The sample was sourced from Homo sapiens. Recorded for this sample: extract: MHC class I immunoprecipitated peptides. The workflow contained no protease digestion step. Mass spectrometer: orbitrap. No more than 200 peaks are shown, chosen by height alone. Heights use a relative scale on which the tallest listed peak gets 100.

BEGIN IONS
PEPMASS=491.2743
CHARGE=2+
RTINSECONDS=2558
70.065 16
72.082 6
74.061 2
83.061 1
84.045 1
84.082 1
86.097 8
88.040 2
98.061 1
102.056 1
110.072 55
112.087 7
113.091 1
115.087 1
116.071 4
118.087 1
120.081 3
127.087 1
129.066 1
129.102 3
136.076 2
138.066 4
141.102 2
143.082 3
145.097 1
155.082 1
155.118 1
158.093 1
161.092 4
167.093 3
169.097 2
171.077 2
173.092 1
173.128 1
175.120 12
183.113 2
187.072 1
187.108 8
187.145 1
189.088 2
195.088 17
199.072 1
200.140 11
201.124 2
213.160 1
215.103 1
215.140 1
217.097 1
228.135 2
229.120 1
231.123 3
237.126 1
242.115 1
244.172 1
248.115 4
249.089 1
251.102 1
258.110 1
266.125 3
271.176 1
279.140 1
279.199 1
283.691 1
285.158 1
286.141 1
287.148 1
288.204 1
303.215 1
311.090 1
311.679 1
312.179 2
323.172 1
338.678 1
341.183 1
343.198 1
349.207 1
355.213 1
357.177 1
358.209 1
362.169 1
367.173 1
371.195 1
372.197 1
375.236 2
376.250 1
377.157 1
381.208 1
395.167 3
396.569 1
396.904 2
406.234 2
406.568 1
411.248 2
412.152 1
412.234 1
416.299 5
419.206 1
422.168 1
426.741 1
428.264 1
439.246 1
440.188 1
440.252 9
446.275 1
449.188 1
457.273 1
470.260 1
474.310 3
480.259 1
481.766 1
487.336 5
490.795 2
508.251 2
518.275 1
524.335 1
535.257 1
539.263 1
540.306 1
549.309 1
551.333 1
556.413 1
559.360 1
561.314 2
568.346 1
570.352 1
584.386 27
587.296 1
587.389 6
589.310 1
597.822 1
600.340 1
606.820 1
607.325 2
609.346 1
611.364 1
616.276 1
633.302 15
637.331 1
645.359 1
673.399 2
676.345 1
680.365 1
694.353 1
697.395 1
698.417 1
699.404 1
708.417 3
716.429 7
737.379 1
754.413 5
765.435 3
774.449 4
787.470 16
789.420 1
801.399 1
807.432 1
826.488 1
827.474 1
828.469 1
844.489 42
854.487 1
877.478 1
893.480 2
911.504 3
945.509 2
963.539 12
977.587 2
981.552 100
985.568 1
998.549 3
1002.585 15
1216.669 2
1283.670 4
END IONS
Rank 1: HGAEIVSLR, 90%
PTMs: none | Formula: C42H72N14O13 | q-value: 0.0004 | Protein's organism: Homo sapiens | Precursor neutral mass: 980.534 Da | Order not fixed by the main ion series: none
Fragment assignments: imm. V 72.082 | imm. E-H2O 84.045 | imm. L/I 86.097 | imm. E 102.056 | imm. H 110.072 | imm. R-NH3 112.087 | imm. R-NH3 M+1 113.091 | y1-NH3 158.093 | a2 167.093 | y1 175.120 | b2 195.088 | b3-H2O 248.115 | internal-GAE 258.110 | b3 266.125 | y2-NH3 271.176 | y2 288.204 | b7-H2O++ 338.678 | y3-NH3 358.209 | a4 367.173 | internal-GAEI 371.195 | internal-GAEI M+1 372.197 | y3 375.236 | b4-H2O 377.157 | b4 395.167 | y4-NH3 457.273 | y4 474.310 | a5 480.259 | b5 508.251 | y5 587.389 | b6-H2O 589.310 | b6 607.325 | b7-H2O 676.345 | b7 694.353 | y6-H2O 698.417 | y6-NH3 699.404 | y6 716.429 | y7 787.470 | b8-H2O 789.420 | b8 807.432 | y8-H2O 826.488 | y8 844.489 | precursor 981.552